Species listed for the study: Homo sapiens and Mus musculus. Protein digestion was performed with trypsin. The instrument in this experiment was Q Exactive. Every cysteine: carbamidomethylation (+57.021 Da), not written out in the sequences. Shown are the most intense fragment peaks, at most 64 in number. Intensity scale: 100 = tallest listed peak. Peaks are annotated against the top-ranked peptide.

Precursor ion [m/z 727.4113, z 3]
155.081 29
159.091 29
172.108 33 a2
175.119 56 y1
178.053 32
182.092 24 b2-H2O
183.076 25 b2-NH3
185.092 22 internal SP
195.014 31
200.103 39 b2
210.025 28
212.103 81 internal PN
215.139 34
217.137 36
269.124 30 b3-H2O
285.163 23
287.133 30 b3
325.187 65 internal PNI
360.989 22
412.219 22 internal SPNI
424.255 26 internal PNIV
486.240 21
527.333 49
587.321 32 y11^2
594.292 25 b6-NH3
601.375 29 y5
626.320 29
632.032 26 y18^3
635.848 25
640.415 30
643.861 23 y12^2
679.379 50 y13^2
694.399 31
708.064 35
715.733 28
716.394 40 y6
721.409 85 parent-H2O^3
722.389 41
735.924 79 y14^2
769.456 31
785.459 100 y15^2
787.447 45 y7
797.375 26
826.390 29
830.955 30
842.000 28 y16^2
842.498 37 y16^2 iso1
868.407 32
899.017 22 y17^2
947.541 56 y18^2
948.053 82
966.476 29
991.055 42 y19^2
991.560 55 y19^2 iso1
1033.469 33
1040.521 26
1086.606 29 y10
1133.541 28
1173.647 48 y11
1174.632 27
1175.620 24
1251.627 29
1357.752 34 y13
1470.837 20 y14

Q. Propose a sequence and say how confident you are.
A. QASPNIVIALSGNKADLANKR
Confidence: very high